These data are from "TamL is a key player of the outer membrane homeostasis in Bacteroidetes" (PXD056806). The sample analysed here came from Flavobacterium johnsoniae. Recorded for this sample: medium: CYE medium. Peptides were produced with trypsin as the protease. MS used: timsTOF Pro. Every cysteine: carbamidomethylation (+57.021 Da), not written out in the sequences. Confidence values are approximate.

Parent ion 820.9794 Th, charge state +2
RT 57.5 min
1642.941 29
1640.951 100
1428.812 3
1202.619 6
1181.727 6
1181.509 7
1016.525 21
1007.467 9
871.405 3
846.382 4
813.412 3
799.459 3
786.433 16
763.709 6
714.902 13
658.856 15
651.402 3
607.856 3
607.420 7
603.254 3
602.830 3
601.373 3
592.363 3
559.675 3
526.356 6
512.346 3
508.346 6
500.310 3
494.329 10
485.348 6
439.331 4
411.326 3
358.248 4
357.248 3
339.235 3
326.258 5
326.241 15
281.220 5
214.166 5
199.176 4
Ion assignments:
m/z 357.248: y3 +PLK
m/z 485.348: y4 +K
m/z 786.433: y7 +GED
m/z 1016.525: y9 +TE
m/z 1202.619: y11 +SV
m/z 1428.812: y13 +II
m/z 714.902: y13^2
m/z 326.241: b3 +IVI
m/z 439.331: b4 +I
m/z 526.356: b5 +S
m/z 339.235: y3-H2O
m/z 508.346: b5-H2O
m/z 607.420: b6-H2O
m/z 1640.951: p
Peptide candidates: {"IVIISVTEGEDKPLK": "99%"}
Modifications: none
Formula: C74H129N17O24
Monoisotopic mass: 1639.9396 Da
Backbone bonds with an ion: 8 of 14
Precursor neutral mass: 1639.944 Da
Order taken from the database: I1-V2, T7-E8, G9-D11, P13-K15